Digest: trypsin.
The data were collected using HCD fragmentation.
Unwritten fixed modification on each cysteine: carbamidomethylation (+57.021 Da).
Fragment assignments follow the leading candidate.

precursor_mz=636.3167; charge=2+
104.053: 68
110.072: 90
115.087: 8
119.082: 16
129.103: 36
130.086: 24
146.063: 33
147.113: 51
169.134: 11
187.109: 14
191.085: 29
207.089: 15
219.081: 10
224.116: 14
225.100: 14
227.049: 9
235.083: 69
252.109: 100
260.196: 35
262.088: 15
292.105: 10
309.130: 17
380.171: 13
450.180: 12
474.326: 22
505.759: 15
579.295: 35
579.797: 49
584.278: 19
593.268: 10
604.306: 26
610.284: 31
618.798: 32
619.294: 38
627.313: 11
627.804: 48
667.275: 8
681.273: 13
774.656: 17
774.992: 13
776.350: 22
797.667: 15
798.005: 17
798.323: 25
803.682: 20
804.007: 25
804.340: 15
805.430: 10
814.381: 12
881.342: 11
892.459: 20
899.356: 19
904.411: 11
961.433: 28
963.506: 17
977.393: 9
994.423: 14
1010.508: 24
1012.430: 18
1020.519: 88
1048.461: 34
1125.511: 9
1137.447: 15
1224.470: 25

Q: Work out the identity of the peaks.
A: 110.072 immonium H | 129.103 y(1)-H2O | 130.086 y(1)-NH3 | 147.113 y(1) | 224.116 a(2) | 235.083 b(2)-NH3 | 252.109 b(2) | 260.196 y(2) | 292.105 b(3)-NH3 | 309.130 b(3) | 380.171 b(4) | 450.180 b(9) 2+ | 474.326 y(4) | 579.295 y(11) 2+ | 579.797 y(11) 2+ 13C | 627.313 precursor-H2O 2+ | 627.804 precursor-NH3 2+ | 805.430 y(7) | 881.342 b(9)-H2O | 892.459 y(8) | 899.356 b(9) | 963.506 y(9) | 994.423 b(10)-H2O | 1012.430 b(10) | 1020.519 y(10) | 1125.511 b(11)

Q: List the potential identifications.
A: NHGASSEDTLLK
Assignment confidence: 99%